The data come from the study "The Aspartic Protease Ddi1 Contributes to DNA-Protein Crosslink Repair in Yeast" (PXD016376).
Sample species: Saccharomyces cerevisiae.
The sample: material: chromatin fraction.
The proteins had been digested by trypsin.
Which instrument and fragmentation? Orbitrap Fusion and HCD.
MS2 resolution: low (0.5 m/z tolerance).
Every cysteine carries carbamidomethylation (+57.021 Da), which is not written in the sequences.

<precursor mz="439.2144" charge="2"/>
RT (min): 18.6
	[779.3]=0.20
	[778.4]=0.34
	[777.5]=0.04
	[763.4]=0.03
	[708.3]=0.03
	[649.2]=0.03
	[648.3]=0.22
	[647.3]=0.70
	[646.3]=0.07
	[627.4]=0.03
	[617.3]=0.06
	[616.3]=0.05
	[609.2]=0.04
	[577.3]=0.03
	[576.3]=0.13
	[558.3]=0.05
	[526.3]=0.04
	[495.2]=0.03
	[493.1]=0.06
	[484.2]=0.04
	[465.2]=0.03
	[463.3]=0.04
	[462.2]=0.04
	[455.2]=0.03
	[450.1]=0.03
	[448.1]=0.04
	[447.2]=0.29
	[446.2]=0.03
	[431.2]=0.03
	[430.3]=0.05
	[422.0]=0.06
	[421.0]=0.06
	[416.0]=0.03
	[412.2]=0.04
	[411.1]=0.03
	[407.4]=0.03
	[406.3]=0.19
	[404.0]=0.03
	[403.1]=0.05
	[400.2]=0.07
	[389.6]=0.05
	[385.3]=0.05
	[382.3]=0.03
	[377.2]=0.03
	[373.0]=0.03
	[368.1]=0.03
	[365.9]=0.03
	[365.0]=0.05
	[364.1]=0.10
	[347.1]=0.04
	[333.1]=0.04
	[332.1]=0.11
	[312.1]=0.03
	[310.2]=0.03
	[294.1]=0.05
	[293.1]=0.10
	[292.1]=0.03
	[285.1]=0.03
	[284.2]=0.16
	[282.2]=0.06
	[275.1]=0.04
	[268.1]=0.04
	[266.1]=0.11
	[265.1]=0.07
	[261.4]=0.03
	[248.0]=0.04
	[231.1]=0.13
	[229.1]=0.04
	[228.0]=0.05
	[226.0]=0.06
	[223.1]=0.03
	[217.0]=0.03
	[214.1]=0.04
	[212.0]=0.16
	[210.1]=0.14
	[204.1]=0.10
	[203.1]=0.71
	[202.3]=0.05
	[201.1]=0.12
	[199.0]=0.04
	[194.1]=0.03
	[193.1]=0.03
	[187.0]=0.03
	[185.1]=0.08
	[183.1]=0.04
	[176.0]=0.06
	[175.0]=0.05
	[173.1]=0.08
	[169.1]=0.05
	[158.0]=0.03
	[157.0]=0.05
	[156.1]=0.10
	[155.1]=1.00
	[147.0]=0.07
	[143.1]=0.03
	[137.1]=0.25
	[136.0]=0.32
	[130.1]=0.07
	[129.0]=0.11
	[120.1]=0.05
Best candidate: VMAEYEK(+8.01)
Match probability: 99%
Calculated monoisotopic mass: 876.4143 Da
Error: -0.0 ppm
Share of listed intensity explained: 49%
Cleavages seen: 5 of 6
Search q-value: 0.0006
Source protein: Eukaryotic translation initiation factor 5B (FUN12, P39730)
Residues the ladder does not order: Y5-E6
What each peak is:
m/z 136.0: Y immonium
m/z 155.1: y1
m/z 203.1: a2
m/z 231.1: b2
m/z 266.1: y2-18
m/z 284.2: y2 or b3-18
m/z 447.2: y3
m/z 448.1: y3 isotope
m/z 558.3: y4-18
m/z 576.3: y4
m/z 577.3: y4 isotope
m/z 647.3: y5
m/z 648.3: y5 isotope
m/z 778.4: y6
m/z 779.3: y6 isotope